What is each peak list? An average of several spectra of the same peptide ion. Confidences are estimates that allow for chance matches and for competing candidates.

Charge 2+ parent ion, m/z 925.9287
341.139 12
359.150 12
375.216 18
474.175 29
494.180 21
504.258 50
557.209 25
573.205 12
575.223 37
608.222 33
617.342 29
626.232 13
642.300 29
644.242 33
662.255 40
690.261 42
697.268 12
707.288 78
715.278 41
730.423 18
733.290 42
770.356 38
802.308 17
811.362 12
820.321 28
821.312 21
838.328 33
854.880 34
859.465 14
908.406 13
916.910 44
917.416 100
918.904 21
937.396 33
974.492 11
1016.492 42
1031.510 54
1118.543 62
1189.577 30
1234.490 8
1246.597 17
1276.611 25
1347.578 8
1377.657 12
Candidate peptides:
#1 AASEDTSASGDELIEDLK: 99%
Modified residues: none
Theoretical neutral mass: 1849.8429 Da
Explained intensity: 59%
Backbone bonds with an ion: 14 of 17
Residues whose order the peaks leave open: D16-K18
Ion assignments:
1118.543 → y10
1031.510 → y9
504.258 → y4
916.910 → precursor-H2O²⁺
733.290 → b8
715.278 → b8-H2O
662.255 → b7
575.223 → b6
854.880 → y16²⁺
644.242 → b7-H2O
1189.577 → y11
474.175 → b5
617.342 → y5
820.321 → b9
1276.611 → y12
557.209 → b6-H2O
821.312 → b9 iso1
375.216 → y3
730.423 → y6
802.308 → b9-H2O
859.465 → y7
1377.657 → y13
341.139 → b4-H2O
811.362 → y15²⁺
359.150 → b4
974.492 → y8
1347.578 → b14
1234.490 → b13

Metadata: organism=Zea mays. Fragmentation technique: CID.